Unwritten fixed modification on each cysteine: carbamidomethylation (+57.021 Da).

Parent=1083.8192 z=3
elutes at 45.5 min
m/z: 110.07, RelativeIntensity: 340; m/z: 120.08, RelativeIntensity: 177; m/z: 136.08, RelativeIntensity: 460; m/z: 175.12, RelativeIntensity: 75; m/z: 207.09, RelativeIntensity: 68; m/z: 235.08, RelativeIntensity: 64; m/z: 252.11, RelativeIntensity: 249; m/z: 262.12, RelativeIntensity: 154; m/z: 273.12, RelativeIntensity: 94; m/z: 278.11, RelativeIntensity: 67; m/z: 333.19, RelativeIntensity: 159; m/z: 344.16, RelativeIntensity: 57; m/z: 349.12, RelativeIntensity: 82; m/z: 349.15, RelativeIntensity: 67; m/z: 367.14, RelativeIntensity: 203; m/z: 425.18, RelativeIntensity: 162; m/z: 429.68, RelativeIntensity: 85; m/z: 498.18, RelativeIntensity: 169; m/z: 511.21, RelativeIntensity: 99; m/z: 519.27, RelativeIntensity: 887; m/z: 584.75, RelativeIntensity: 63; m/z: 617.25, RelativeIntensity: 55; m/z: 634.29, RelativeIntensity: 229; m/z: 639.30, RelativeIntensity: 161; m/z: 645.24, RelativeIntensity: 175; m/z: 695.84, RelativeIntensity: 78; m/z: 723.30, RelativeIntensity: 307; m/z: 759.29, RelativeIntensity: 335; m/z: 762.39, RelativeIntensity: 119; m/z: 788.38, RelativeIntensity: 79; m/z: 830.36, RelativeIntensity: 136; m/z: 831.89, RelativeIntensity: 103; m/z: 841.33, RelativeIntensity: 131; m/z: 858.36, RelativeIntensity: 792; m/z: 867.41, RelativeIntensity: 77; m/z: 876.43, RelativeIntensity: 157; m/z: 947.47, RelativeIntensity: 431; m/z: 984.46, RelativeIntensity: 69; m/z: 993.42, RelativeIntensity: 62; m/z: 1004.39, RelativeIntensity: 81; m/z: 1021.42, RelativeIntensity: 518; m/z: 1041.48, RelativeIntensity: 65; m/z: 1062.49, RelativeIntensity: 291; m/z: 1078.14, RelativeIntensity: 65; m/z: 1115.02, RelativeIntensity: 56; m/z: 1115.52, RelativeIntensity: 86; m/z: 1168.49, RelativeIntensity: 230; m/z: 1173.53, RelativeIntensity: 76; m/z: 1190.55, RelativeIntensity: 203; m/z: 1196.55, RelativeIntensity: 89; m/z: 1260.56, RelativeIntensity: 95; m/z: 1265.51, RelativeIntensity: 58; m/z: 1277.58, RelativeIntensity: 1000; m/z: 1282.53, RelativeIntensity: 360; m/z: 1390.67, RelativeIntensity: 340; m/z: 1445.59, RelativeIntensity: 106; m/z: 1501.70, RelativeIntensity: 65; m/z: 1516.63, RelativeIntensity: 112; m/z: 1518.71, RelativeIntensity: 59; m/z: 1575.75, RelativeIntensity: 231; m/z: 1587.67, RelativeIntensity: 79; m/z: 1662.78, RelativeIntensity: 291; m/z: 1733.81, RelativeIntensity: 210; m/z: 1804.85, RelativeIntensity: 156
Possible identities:
* HNDMFNVYFNYAASGQISQDANKDWGTR - very strong, 99%
Modified residues: none
Mass error: -0.4 ppm
Bond coverage: 24 of 27
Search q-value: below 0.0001
Fragment matches: y1 (175.12); y3 (333.19); y4 (519.27); y5 (634.29); y6 (762.39); y7 (876.43); y8 (947.47); y9 (1062.49); y10 (1190.55); y11 (1277.58); y11^2 (639.30); y12 (1390.67); y12^2 (695.84); y14 (1575.75); y14^2 (788.38); y15 (1662.78); y15^2 (831.89); y16 (1733.81); y16^2 (867.41); y17 (1804.85); y18^2 (984.46); y19^2 (1041.48); y20^2 (1115.02); y21^2 (1196.55); b2 (252.11); b3 (367.14); b4 (498.18); b5 (645.24); b6 (759.29); b7 (858.36); b7^2 (429.68); b8 (1021.42); b8^2 (511.21); b9 (1168.49); b9^2 (584.75); b10 (1282.53); b11 (1445.59); b11^2 (723.30); b12 (1516.63); b13 (1587.67); y10-17 (1173.53); y11-17 (1260.56); y13-17 (1501.70); b2-17 (235.08); b3-18 (349.12); b7-17 (841.33); b8-17 (1004.39); b10-17 (1265.51); a5 (617.25); a7 (830.36); a8 (993.42); p-17^3 (1078.14); int. FN (262.12); int. SGQ (273.12); int. NY (278.11); int. ASGQ (344.16); int. NYA (349.15); int. YFN (425.18); H immonium (110.07); F immonium (120.08); Y immonium (136.08); y20^2 M+1 (1115.52)

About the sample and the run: Sample organism: Prevotella intermedia ATCC 25611 = DSM 20706. The sample: strain: ATCC 25611. enzyme=trypsin. Instrument for these spectra: Orbitrap Fusion Lumos.